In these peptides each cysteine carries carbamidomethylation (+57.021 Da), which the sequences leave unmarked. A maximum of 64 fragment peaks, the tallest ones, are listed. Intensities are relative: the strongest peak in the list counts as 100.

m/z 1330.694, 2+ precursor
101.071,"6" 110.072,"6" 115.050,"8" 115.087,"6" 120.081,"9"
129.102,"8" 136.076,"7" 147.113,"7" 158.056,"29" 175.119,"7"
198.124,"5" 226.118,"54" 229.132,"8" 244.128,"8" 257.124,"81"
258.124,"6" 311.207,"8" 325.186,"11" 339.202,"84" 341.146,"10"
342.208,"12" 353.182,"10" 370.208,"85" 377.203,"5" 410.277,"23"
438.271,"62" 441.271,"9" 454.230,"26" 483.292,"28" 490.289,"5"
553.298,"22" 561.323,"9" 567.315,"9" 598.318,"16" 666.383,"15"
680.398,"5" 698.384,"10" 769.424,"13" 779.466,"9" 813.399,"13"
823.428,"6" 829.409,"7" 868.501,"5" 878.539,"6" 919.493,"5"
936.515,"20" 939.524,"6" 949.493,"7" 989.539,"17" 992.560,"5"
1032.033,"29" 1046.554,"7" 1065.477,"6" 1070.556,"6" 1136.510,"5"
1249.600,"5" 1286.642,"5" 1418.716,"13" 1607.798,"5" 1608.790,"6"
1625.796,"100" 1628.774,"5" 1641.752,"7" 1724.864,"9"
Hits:
- (carb)-NVLLDPQLVPGGGASEMAVAHALTEK - 99%
PTMs: carbamylation on the N-terminus; Chemical formula: C115H190N32O38S; Calculated mass: 2659.3640 Da; Matched intensity: 75%; Cleavages seen: 17 of 25; Taxon: Homo sapiens; Precursor neutral mass: 2659.373 Da
Labelled peaks: 101.071 imm. Q | 110.072 imm. H | 115.050 int. GG | 129.102 y1-H2O | 147.113 y1 | 158.056 b1 | 198.124 int. PQ-CO | 226.118 int. PQ | 229.132 a2 | 257.124 b2 | 339.202 int. PQL | 341.146 int. DPQ | 353.182 b3-NH3 | 370.208 b3 | 377.203 y3 | 438.271 int. PQLV | 441.271 int. VLLD | 454.230 int. LDPQ | 483.292 b4 | 490.289 y4 | 561.323 y5 | 598.318 b5 | 698.384 y6 | 769.424 y7 | 813.399 y17 2+ | 823.428 b7 | 936.515 b8 | 939.524 y9 | 1032.033 y21 2+ | 1070.556 y10 | 1286.642 y12 | 1607.798 y17-H2O | 1608.790 y17-H2O isotope | 1625.796 y17 | 1724.864 y18

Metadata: The sample was obtained from Homo sapiens. The sample: material: cell line; strain: SNU119. Digested with trypsin. Fragmentation by HCD.